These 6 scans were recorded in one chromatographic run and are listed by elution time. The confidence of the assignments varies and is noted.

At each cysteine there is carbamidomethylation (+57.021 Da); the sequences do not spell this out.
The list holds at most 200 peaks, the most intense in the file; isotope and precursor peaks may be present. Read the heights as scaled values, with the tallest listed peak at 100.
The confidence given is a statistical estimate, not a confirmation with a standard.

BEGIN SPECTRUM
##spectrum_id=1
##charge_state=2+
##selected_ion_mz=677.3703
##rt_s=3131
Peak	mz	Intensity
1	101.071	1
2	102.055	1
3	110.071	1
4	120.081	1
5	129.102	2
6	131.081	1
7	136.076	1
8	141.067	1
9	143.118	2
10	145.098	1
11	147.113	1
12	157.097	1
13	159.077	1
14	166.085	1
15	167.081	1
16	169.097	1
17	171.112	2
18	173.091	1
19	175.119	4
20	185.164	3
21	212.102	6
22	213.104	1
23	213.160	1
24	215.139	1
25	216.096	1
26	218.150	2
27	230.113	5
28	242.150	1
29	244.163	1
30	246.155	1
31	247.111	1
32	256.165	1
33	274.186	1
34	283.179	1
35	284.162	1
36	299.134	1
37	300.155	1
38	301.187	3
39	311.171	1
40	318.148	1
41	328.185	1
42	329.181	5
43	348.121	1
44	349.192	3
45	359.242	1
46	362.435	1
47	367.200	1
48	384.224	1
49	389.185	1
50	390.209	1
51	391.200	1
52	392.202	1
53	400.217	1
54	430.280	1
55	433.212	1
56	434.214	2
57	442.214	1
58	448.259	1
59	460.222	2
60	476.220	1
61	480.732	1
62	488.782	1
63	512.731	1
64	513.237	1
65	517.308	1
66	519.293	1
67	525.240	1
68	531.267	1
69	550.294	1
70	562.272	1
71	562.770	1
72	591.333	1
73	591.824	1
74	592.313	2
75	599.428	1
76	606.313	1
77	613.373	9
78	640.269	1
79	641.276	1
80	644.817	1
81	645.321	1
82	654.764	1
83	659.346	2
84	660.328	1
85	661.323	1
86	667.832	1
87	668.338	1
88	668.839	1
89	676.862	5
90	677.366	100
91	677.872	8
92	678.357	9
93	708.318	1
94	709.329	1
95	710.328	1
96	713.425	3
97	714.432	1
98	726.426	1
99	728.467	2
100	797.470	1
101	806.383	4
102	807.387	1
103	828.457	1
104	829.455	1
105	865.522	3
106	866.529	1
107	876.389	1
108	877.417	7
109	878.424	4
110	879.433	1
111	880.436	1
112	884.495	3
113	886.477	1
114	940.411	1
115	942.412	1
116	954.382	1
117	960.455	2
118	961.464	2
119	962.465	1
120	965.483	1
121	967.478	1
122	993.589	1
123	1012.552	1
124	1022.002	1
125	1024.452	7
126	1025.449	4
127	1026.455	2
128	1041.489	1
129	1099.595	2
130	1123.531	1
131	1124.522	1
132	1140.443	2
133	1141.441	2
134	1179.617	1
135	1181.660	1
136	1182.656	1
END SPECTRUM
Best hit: TASTQHELVLVR [85%]
Theoretical neutral mass: 1352.7412 Da
Backbone bonds with an ion: 8 of 11
Order not shown by the fragments: T1-A2, S3-T4, L8-V9
Matched peaks:
y1 175.119
y2 274.186
y5 599.428
y6 728.467
y7 865.522
y8 993.589
y10 1181.660
y10^2+ 591.333
b2 173.091
b9 967.478
b11 1179.617
y8-17^2+ 488.782
a2 145.098
Q immonium 101.071
E immonium 102.055
H immonium 110.071
y7 M+1 866.529
y10 M+1 1182.656
Another precursor seems to contribute: ASAVM[Oxidation]AECSALAR/2 at m/z 676.82, with b2 159.077, b3 230.113, y2 246.155, b4 329.181, y3 359.242, y5 517.308, y7 806.383, y8 877.417, y9 1024.452

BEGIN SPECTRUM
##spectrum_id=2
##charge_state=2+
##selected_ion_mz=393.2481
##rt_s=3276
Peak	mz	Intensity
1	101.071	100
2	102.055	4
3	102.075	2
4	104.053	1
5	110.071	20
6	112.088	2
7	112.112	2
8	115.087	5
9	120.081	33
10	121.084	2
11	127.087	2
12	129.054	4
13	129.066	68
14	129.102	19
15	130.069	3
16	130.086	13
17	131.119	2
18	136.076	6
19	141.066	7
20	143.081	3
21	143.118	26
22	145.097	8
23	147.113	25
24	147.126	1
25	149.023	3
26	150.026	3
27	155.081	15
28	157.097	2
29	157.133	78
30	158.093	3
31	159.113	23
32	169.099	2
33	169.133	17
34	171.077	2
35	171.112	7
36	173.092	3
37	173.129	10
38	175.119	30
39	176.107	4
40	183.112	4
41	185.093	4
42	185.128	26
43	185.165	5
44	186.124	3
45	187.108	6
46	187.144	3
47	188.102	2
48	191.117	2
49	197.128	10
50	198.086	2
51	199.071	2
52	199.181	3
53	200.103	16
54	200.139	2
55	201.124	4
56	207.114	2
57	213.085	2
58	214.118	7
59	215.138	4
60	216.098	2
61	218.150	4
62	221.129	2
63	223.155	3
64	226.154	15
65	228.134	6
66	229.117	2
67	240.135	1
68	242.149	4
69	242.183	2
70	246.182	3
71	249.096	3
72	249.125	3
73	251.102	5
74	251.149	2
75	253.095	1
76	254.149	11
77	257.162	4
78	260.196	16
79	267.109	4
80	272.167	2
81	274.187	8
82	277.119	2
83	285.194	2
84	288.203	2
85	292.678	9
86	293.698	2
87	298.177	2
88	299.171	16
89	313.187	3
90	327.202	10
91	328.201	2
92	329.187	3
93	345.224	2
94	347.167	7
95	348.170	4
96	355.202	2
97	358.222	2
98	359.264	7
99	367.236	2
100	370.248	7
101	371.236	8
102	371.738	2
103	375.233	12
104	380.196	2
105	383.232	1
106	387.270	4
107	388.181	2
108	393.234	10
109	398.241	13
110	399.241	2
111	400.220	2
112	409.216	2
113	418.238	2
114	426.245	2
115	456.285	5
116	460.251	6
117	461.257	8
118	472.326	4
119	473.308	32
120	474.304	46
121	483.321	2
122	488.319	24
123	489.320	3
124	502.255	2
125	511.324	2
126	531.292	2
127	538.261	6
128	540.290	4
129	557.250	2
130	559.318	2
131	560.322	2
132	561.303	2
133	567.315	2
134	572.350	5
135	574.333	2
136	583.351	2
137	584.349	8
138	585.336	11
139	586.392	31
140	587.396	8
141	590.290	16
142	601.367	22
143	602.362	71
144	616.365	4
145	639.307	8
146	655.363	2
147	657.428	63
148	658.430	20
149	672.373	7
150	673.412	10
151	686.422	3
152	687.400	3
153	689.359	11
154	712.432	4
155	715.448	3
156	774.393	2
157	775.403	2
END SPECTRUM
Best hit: GAAINVLK [95%]
Theoretical neutral mass: 784.4807 Da
Backbone bonds with an ion: 6 of 7
Order not shown by the fragments: G1-A2
Matched peaks:
y1 147.113
y2 260.196
y3 359.264
y4 473.308
y5 586.392
y5^2+ 293.698
y6 657.428
b2 129.066
b3 200.103
b4 313.187
y1-18 129.102
y1-17 130.086
y4-17 456.285
b5-18 409.216
a2 101.071
a4 285.194
int(AIN) 299.171
int(INV) 327.202
int(AINV) 398.241
a2 M+1 102.075
b2 M+1 130.069
int(AINV) M+1 399.241
y5 M+1 587.396
y6 M+1 658.430

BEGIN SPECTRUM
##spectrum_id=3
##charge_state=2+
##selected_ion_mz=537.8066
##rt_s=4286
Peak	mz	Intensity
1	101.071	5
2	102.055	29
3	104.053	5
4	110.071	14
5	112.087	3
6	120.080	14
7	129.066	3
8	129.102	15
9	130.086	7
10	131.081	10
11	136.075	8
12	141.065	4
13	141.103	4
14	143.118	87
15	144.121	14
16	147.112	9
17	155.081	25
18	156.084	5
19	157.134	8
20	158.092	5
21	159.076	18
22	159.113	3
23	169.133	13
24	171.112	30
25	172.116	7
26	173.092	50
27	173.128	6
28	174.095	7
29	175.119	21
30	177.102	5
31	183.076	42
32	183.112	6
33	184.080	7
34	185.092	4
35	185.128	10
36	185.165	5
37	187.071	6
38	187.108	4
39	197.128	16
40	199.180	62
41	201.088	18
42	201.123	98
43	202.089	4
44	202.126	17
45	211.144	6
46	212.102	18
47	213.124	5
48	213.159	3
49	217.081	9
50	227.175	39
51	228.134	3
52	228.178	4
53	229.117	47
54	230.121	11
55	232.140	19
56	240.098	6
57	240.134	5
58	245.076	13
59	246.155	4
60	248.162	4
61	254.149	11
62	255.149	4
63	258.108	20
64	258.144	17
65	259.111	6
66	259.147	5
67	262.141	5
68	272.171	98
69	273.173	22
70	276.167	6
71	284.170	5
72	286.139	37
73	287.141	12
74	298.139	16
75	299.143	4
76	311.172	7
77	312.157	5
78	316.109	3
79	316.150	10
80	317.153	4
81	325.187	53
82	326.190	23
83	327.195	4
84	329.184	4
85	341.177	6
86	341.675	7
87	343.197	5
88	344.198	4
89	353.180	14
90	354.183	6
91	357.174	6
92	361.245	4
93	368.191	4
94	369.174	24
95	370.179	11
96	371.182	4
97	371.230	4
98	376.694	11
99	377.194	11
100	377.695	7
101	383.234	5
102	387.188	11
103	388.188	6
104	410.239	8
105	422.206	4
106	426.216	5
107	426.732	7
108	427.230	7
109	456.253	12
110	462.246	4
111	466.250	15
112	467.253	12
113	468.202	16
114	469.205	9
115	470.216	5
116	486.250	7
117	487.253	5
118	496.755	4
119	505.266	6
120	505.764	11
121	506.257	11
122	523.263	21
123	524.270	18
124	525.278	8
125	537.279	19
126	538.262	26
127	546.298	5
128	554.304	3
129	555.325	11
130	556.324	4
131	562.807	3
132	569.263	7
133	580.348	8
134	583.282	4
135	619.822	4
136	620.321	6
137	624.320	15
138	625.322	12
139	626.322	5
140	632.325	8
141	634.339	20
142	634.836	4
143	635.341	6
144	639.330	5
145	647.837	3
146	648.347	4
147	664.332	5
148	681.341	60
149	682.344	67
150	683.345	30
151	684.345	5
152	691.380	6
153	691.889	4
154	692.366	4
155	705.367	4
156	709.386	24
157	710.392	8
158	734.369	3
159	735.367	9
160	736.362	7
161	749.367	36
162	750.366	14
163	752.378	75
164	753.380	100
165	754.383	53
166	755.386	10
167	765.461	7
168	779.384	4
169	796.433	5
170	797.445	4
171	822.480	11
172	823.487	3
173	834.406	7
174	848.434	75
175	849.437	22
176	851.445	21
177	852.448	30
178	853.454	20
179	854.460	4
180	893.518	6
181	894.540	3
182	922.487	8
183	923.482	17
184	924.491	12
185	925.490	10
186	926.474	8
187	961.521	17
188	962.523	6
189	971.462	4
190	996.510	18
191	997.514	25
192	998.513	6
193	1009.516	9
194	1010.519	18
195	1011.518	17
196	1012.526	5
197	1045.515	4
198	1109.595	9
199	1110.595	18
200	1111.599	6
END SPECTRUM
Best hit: ILVDGTDITK [90%]
Theoretical neutral mass: 1073.5968 Da
Backbone bonds with an ion: 7 of 9
Order not shown by the fragments: G5-D7
Matched peaks:
y1 147.112
y2 248.162
y3 361.245
y6 634.339
y7 749.367
y8 848.434
y9 961.521
b2 227.175
y1-18 129.102
y1-17 130.086
a2 199.180
b2 M+1 228.178
y6 M+1 635.341
y7 M+1 750.366
y8 M+1 849.437
y9 M+1 962.523
Another precursor seems to contribute: EAGIDLSAVAGTGPHGR/3 at m/z 536.61, with y1 175.119, b2 201.088, y2 232.140, b3 258.108, y4 466.250, y6 624.320, y7 681.341, y8 752.378, y9 851.445, y10 922.487, y11 1009.516

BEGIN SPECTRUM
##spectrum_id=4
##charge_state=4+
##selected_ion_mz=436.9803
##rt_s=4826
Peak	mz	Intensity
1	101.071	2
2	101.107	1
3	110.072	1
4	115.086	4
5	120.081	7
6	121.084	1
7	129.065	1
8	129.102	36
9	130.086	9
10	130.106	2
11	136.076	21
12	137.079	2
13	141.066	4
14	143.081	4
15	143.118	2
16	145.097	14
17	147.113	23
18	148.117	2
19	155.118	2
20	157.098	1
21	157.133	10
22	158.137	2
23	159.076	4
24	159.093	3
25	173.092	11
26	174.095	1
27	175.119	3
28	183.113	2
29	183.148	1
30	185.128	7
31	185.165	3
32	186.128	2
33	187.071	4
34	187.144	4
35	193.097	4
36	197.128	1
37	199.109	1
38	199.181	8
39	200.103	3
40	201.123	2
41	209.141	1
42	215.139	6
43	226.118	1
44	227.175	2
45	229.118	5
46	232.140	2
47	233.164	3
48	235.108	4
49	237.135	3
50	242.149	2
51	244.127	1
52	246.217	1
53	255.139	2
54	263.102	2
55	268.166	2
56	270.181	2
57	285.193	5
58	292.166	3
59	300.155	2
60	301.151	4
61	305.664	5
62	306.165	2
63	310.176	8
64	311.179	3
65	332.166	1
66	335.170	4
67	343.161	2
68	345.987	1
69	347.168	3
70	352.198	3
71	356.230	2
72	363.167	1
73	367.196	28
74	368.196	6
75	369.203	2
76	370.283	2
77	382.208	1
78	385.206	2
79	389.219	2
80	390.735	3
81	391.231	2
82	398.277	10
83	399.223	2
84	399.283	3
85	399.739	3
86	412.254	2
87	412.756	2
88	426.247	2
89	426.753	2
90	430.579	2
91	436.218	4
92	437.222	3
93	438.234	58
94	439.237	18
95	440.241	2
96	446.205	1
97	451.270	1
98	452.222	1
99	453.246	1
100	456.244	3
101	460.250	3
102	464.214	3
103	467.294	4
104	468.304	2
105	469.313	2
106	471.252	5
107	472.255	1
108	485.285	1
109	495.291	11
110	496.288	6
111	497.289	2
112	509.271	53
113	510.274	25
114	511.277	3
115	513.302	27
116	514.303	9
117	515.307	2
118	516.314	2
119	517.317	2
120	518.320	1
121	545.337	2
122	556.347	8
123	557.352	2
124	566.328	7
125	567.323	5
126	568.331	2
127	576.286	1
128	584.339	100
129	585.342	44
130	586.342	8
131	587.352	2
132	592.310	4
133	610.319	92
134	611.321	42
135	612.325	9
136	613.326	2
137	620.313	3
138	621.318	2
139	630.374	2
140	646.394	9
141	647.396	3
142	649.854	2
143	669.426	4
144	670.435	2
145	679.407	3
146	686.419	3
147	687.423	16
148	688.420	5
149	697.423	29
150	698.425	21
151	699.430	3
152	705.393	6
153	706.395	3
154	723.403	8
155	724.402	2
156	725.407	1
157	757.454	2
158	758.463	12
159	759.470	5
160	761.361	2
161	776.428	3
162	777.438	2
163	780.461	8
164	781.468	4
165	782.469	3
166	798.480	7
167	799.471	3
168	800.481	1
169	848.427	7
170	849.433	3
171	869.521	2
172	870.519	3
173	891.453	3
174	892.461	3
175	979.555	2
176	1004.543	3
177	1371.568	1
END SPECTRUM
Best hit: no reliable match
Some peaks fit a peptide that may have been co-isolated: KGVLDALTAAGYK/3 at m/z 436.25, with y1 147.113, b3 285.193, y2 310.176, y3 367.196, b4 398.277, y4 438.234, y5 509.271, b5 513.302, b6 584.339, y6 610.319, b7 697.423, y7 723.403

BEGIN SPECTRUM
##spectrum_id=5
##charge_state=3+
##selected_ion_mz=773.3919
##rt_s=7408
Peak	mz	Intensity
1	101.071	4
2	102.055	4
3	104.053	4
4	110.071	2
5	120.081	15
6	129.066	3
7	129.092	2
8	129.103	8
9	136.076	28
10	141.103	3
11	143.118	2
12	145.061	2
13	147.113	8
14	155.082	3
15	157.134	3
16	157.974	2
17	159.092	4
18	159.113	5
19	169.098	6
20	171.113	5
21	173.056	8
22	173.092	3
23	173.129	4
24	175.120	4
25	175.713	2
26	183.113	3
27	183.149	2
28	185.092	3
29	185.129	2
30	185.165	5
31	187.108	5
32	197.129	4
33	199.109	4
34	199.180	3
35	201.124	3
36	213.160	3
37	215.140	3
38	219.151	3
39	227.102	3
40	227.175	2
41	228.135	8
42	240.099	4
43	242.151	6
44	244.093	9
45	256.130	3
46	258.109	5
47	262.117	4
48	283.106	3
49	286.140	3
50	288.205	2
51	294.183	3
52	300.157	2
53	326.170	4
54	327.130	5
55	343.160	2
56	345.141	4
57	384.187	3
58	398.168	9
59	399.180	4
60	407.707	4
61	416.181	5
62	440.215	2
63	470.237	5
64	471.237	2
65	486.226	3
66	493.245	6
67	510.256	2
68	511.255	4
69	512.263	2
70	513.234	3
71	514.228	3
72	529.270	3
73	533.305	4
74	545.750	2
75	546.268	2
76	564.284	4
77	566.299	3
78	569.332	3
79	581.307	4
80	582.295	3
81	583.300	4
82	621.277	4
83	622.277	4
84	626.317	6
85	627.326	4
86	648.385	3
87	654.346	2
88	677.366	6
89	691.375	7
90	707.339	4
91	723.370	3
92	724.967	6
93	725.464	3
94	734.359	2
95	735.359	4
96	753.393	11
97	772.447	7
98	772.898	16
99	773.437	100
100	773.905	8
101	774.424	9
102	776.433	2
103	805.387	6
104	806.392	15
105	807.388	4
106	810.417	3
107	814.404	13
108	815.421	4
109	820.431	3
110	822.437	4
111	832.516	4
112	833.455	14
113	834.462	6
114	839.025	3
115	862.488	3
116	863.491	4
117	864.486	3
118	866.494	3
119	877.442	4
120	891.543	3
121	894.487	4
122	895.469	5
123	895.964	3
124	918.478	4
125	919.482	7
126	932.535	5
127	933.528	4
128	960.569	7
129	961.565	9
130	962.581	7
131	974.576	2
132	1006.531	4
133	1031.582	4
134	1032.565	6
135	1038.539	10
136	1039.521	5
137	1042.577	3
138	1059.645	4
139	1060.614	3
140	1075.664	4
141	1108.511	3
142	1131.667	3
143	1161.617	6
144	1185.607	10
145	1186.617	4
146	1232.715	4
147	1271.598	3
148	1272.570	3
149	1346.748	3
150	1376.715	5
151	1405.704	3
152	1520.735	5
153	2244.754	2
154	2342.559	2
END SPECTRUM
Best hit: DGATAIGLVDGYFGDLPSVWHK [90%]
Theoretical neutral mass: 2317.1379 Da
Backbone bonds with an ion: 9 of 21
Order not shown by the fragments: D1-G2, I6-D10, G11-Y12, G14-D15, L16-H21
Matched peaks:
y1 147.113
y7 866.494
y9 1038.539
y10 1185.607
y12 1405.704
b2 173.056
b3 244.093
b4 345.141
b5 416.181
y1-18 129.103
b4-18 327.130
b5-18 398.168
b6-18 511.255
a2 145.061
int(AIG) 242.151
int(GDL) 286.140
int(DLP) 326.170
int(PSVW) 470.237
H immonium 110.071
F immonium 120.081
Y immonium 136.076
W immonium 159.092
int(PSVW) M+1 471.237
b6-18 M+1 512.263
y10 M+1 1186.617

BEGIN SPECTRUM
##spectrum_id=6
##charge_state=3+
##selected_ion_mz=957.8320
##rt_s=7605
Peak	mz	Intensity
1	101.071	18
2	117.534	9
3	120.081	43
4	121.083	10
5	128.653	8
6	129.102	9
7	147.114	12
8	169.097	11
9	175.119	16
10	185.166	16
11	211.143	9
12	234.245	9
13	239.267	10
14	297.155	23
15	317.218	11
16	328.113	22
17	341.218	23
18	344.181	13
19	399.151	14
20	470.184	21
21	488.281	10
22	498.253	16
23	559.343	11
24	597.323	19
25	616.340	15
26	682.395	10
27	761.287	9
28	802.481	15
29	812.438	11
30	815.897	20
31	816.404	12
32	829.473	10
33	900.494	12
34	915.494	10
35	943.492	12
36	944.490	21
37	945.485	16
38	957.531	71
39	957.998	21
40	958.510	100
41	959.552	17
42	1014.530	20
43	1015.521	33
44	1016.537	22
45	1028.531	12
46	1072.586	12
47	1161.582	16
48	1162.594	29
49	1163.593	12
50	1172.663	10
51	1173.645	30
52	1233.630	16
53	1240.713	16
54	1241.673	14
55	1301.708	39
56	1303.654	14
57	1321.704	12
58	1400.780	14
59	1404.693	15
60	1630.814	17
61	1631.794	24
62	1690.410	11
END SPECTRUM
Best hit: none found

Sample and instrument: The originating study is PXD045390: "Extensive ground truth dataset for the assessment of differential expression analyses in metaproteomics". Digest: trypsin. Measured on Orbitrap Exploris 480 (HCD).